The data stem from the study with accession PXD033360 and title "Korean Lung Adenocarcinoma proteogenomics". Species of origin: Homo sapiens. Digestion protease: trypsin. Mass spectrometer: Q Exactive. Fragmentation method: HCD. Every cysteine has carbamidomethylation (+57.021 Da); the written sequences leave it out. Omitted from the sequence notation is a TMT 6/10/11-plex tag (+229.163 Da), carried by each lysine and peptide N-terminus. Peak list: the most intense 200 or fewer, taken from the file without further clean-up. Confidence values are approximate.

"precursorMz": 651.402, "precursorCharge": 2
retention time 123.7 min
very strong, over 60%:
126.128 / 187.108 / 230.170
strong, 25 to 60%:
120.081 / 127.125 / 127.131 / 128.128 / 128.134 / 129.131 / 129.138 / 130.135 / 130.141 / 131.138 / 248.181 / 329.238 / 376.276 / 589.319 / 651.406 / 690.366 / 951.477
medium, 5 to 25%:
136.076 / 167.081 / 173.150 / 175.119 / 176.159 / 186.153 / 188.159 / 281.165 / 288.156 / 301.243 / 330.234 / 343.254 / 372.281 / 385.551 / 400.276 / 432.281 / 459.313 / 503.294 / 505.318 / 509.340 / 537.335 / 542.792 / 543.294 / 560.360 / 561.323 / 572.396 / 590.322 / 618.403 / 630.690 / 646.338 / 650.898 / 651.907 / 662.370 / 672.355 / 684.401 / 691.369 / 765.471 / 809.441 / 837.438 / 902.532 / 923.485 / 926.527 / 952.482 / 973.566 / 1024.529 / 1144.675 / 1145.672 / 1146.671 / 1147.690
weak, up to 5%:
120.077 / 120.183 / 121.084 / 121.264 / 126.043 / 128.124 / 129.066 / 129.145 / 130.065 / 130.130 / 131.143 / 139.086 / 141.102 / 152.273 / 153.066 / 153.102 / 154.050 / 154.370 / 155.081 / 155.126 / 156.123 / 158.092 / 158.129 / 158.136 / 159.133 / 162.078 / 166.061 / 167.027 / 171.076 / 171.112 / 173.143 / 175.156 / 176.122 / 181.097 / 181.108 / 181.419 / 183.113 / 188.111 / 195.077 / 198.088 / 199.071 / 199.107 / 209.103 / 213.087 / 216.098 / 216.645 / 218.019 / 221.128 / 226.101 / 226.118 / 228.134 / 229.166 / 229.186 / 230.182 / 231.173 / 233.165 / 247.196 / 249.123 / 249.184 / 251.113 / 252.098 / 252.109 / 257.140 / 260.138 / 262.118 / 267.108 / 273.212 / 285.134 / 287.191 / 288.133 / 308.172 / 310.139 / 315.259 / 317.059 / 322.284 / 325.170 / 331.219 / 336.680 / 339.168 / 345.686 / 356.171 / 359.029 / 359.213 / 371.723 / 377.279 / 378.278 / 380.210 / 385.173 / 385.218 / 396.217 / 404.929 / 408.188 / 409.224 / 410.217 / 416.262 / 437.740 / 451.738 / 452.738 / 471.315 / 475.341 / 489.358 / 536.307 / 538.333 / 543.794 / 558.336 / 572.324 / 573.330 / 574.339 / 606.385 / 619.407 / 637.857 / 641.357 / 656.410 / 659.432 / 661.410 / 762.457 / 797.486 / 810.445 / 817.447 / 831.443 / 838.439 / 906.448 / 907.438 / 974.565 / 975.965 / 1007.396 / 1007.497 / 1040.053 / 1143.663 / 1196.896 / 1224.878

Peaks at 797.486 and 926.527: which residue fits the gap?
The interval measures 129.041 and matches glutamate (E), residue mass 129.043.

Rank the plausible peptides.
VAHFLEK
Probability: 99%

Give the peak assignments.
120.08 [immonium F], 121.08 [immonium F 13C], 126.13 [reporter ion], 127.13 [reporter ion], 127.13 [reporter ion], 128.12 [reporter ion], 128.13 [reporter ion], 128.13 [reporter ion], 129.13 [reporter ion], 129.14 [reporter ion], 129.15 [reporter ion], 130.13 [reporter ion], 130.14 [reporter ion], 130.14 [reporter ion], 131.14 [reporter ion], 131.14 [reporter ion], 230.17 [tag ion], 231.17 [tag ion 13C], 301.24 [a1], 329.24 [b1], 356.17 [internal AHF], 372.28 [a2], 376.28 [y1], 377.28 [y1 13C], 400.28 [b2], 505.32 [y2], 509.34 [a3], 537.34 [b3], 538.33 [b3 13C], 618.40 [y3], 619.41 [y3 13C], 651.41 [precursor(2+)], 651.91 [precursor(2+) 13C], 656.41 [a4], 684.40 [b4], 765.47 [y4], 797.49 [b5], 902.53 [y5], 926.53 [b6], 973.57 [y6], 974.57 [y6 13C]

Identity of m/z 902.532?
Assignment for m/z 902.532: y5, i.e. the last 5 residues (HFLEK), charge 1+.

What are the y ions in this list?
y1, y2, y3, y4, y5 and y6.